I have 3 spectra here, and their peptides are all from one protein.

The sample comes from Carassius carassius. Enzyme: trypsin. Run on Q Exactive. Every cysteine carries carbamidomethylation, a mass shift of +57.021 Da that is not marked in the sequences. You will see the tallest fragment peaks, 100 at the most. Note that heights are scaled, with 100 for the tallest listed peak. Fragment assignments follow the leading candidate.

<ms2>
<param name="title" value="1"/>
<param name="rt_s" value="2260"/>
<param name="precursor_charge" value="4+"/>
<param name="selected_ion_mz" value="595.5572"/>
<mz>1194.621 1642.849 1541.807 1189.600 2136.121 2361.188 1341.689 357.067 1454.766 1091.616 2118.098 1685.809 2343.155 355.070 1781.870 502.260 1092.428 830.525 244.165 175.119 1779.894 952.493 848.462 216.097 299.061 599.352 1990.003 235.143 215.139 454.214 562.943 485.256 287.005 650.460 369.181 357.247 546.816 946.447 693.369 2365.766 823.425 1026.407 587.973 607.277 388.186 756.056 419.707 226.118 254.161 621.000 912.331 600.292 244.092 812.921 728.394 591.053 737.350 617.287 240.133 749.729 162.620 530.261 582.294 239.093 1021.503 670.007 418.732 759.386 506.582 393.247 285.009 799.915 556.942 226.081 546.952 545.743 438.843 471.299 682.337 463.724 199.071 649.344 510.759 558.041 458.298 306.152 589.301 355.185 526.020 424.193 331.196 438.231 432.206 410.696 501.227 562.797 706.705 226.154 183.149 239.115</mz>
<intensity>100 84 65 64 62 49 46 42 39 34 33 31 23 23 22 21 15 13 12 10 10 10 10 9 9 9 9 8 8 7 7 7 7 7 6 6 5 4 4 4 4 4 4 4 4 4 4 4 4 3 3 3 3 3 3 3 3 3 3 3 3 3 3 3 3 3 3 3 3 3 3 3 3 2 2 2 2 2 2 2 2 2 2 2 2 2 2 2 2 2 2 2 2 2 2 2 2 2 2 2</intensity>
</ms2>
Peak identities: {"175.119": "y(1) +R", "502.260": "y(4) +TPE", "617.287": "y(5) +D", "485.256": "y(8)++ +PVR", "1194.621": "y(10) +PQ", "1341.689": "y(11) +F", "1454.766": "y(12) +L", "1541.807": "y(13) +S", "1642.849": "y(14) +T", "1779.894": "y(15) +H", "670.007": "y(17)+++ +EV", "2136.121": "y(18) +K", "244.092": "b(2) +NE", "501.227": "b(4) +KE", "600.292": "b(5) +V", "737.350": "b(6) +H", "369.181": "b(6)++", "419.707": "b(7)++ +T", "952.493": "y(8)-NH3", "589.301": "y(10)-NH3++", "812.921": "y(14)-H2O++", "1990.003": "y(17)-H2O", "2118.098": "y(18)-H2O", "226.081": "b(2)-H2O", "582.294": "b(5)-H2O", "410.696": "b(7)-H2O++", "454.214": "b(8)-H2O++", "1021.503": "b(9)-NH3", "510.759": "b(9)-H2O++", "216.097": "a(2)", "591.053": "parent-H2O++++", "226.118": "internal-PQ", "239.115": "internal-HT", "693.369": "internal-PQPVRD"}
Putative peptide: NEKEVHTSLFPQPVRDTPER (prob. 99%)

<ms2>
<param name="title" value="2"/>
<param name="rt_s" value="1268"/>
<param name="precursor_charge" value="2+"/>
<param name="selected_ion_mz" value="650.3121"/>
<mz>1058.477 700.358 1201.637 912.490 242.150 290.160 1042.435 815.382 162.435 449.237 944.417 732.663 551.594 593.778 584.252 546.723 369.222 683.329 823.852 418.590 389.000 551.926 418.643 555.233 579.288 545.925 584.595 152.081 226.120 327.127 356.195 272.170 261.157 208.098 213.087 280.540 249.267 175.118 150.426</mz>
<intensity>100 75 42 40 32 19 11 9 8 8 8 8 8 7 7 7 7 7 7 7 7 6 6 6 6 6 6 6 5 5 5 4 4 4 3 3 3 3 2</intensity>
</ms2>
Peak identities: {"261.157": "y(2) +NK", "700.358": "y(6)", "815.382": "y(7) +D", "944.417": "y(8) +E", "1058.477": "y(9) +N", "593.778": "y(10)++ +Q", "242.150": "b(2) +LQ", "356.195": "b(3) +N", "683.329": "y(6)-NH3", "213.087": "internal-DP", "327.127": "internal-PDN"}
Putative peptide: LQNEDPDNLNK (prob. 99%)

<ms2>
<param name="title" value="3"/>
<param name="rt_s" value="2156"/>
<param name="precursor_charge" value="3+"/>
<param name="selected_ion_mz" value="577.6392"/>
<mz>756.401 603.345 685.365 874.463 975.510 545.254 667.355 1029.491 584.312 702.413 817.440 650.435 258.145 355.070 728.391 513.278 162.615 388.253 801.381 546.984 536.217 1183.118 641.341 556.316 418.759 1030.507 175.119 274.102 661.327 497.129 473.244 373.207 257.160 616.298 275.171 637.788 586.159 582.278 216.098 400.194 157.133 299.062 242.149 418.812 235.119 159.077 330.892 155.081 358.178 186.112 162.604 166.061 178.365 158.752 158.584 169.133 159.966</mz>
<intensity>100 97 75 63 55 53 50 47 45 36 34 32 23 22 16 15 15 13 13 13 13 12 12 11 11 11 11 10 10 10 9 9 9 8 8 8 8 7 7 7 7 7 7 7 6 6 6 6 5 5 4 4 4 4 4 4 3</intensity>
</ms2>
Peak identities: {"275.171": "y(2) +QK", "388.253": "y(3) +I", "603.345": "y(5) +SQ", "702.413": "y(6) +V", "817.440": "y(7) +D", "874.463": "y(8) +G", "975.510": "y(9) +T", "400.194": "b(3) +NRE", "513.278": "b(4) +L", "584.312": "b(5) +A", "685.365": "b(6) +T", "756.401": "b(7) +A", "1029.491": "b(10) +TGD", "257.160": "y(2)-H2O", "258.145": "y(2)-NH3", "667.355": "b(6)-H2O", "556.316": "a(5)", "159.077": "internal-TG", "216.098": "internal-SQ", "242.149": "internal-QI", "274.102": "internal-TGD"}
Putative peptide: NRELATATGDVSQIQK (prob. 99%)

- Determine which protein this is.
  Leucine-rich repeat-containing protein DDB_G0290503 (LOC113044981, A0A6P6JM75, Carassius auratus).

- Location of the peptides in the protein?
  LQNEDPDNLNK (485-495), NRELATATGDVSQIQK (565-580), NEKEVHTSLFPQPVRDTPER (1178-1197).

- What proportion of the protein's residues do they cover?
  3% coverage, from 47 of 1343 residues.